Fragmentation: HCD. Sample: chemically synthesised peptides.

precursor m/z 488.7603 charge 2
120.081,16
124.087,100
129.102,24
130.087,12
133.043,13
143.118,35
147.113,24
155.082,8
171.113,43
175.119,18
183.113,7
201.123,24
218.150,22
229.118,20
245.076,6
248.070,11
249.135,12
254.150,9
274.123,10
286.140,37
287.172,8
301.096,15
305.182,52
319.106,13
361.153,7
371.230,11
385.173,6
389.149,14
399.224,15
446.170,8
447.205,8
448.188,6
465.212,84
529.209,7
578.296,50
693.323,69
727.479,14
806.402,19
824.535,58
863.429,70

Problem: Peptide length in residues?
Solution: Residues: 9.

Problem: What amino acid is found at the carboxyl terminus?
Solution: K = lysine.

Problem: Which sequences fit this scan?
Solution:
1. LGLDIC(cam)SAK (confidence 0.99)

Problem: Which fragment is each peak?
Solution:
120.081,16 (?)
124.087,100 (?)
129.102,24 (y1-H2O)
130.087,12 (y1-NH3)
133.043,13 (Imm-C(cam))
143.118,35 (a2)
147.113,24 (y1)
155.082,8 (?)
171.113,43 (b2)
175.119,18 (?)
183.113,7 (?)
201.123,24 (y2-NH3)
218.150,22 (y2)
229.118,20 (int. LD)
245.076,6 (?)
248.070,11 (int. C(cam)S)
249.135,12 (?)
254.150,9 (?)
274.123,10 (int. IC(cam))
286.140,37 (int. GLD)
287.172,8 (y3-H2O)
301.096,15 (int. C(cam)SA-H2O)
305.182,52 (y3)
319.106,13 (int. C(cam)SA)
361.153,7 (int. IC(cam)S)
371.230,11 (a4)
385.173,6 (?)
389.149,14 (int. DIC(cam))
399.224,15 (b4)
446.170,8 (?)
447.205,8 (y4-H2O)
448.188,6 (y4-NH3)
465.212,84 (y4)
529.209,7 (?)
578.296,50 (y5)
693.323,69 (y6)
727.479,14 (?)
806.402,19 (y7)
824.535,58 (?)
863.429,70 (y8)

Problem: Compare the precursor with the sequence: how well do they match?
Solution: The error is +0.1 ppm, given a calculated m/z of 488.7602.

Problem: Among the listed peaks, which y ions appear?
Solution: y1, y2, y3, y4, y5, y6, y7 and y8.

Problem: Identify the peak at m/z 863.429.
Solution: m/z 863.429 represents y8, namely the last 8 residues (GLDICSAK), charge 1+.

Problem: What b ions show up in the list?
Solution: b2 and b4.